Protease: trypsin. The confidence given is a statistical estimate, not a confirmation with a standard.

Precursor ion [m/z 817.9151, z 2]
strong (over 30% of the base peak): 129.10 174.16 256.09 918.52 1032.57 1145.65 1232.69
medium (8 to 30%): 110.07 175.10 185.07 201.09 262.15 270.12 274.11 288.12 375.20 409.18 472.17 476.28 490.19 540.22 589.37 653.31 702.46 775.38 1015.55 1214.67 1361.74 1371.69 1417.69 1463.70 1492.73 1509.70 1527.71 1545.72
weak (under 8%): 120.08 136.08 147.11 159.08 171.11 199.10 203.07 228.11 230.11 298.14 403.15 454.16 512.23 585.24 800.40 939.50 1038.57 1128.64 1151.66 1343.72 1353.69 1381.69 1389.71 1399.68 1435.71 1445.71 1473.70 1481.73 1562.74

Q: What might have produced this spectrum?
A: DSAESINTDIITLSR
Conf.: 99%

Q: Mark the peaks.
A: 203.07 = b2; 256.09 = b3-18; 262.15 = y2; 274.11 = b3; 288.12 = int(SAE); 403.15 = b4; 472.17 = b5-18; 476.28 = y4; 490.19 = b5; 585.24 = b6-18; 589.37 = y5; 702.46 = y6; 918.52 = y8; 1015.55 = y9-17; 1032.57 = y9; 1128.64 = y10-17; 1145.65 = y10; 1214.67 = y11-18; 1232.69 = y11; 1343.72 = y12-18; 1361.74 = y12